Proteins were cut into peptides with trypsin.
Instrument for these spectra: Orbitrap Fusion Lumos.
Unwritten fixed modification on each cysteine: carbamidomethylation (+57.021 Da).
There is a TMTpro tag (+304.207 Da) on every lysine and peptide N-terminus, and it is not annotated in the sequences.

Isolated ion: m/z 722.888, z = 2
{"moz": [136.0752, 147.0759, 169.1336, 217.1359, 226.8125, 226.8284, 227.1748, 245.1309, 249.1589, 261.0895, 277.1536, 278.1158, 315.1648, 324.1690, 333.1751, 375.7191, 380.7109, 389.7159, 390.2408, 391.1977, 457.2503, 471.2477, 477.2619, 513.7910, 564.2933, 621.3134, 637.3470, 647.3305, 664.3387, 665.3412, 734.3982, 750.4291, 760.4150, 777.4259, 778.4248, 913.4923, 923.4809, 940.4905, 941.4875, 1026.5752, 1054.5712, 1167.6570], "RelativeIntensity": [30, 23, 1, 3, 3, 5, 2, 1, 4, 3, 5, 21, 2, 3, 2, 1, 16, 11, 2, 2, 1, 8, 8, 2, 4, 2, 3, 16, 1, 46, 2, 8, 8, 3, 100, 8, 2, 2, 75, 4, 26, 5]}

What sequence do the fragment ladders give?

The precursor sits at m/z 722.888 with charge 2+, so the neutral mass is 1443.761 Da.

y series | from C-terminus | start H2O + H+ (19.018):
y1 147.0759: +128.0581 = Q
y2 278.1158: +131.0399 = M
y3 391.1977: +113.0819 = L/I
Subtract the last y ion from the whole peptide (MH+): 1053.57 = a stretch of undetermined residues

The b ions, taken from the N-terminus, build up from a proton (1.007):
b2 477.2619: +476.2546 = possibly D + G, after taking off the terminal +304.21
b3 564.2933: +87.0314 = S
b4 665.3412: +101.0479 = T
b5 778.4248: +113.0836 = L/I
b6 941.4875: +163.0627 = Y
b7 1054.5712: +113.0837 = L/I
b8 1167.6570: +113.0858 = L/I
Difference between MH+ less water and the last b ion: 259.10 = possibly C(+57.02) + V, or M + Q

Result: <gap 476.2546>STLYLLMQ, incomplete where a mass is shown. Each L may be isoleucine.

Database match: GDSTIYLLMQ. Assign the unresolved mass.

476.2546 = [TMTpro]-GD (calculated 476.256)
Peptide mass: 1443.760 Da (calculated).

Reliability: 99%
Interpreted peaks: 136.08 (immonium Y), 147.08 (y1), 217.14 (internal LM-CO), 227.17 (internal LL), 245.13 (internal LM), 249.16 (internal IY-CO), 261.09 (y2-NH3), 277.15 (internal IY), 278.12 (y2), 390.24 (internal IYL), 391.20 (y3), 477.26 (b2), 564.29 (b3), 637.35 (a4), 647.33 (b4-H2O), 665.34 (b4), 750.43 (a5), 760.42 (b5-H2O), 778.42 (b5), 913.49 (a6), 923.48 (b6-H2O), 941.49 (b6), 1026.58 (a7), 1054.57 (b7), 1167.66 (b8)